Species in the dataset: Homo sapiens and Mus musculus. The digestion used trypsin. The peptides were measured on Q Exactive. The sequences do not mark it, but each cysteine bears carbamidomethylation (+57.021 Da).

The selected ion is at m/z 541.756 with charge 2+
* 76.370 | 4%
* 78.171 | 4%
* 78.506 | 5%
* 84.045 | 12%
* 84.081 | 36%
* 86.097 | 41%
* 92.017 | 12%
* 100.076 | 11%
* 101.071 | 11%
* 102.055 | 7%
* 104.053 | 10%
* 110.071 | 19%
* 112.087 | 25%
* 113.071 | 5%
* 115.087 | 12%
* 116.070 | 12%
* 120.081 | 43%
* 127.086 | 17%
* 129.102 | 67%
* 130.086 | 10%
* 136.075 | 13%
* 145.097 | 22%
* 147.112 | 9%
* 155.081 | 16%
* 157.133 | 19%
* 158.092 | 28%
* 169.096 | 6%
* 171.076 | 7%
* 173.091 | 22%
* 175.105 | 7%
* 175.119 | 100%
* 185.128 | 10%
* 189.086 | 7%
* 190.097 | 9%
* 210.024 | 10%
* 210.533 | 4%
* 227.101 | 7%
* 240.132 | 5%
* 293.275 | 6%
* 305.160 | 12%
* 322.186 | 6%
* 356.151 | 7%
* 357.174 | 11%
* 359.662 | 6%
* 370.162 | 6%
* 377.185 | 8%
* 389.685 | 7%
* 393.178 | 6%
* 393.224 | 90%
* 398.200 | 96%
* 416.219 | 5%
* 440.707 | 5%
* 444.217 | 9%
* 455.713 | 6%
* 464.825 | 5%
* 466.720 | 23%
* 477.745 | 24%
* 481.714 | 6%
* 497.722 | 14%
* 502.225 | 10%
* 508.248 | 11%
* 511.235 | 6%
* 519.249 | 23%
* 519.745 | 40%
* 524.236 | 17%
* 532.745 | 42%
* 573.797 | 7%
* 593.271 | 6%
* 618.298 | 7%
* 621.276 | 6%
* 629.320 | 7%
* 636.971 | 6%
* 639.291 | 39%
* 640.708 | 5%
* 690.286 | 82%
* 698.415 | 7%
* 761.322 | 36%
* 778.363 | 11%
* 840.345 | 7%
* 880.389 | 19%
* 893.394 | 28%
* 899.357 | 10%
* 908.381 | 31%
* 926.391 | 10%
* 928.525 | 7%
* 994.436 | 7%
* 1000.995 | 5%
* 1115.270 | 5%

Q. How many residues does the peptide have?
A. Number of residues: 9.

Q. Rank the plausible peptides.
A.
  ATDRMDAFR 0.99

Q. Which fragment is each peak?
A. 104.053: imm(M), 112.087: imm(R-17), 120.081: imm(F), 145.097: a2, 155.081: b2-18, 158.092: y1-17, 173.091: b2, 175.119: y1, 305.160: y2-17, 322.186: y2, 389.685: y6-17^2+, 393.224: y3, 398.200: y6^2+, 444.217: b4, 455.713: y7^2+, 497.722: y8-17^2+, 508.248: y4, 532.745: p-18^2+, 621.276: y5-18, 639.291: y5, 690.286: b6, 761.322: b7, 778.363: y6-17, 893.394: y7-17, 908.381: b8, 994.436: y8-17

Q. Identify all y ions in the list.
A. y1, y2, y3, y4, y5, y6 and y7.

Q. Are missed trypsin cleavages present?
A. The count is 1, after R4.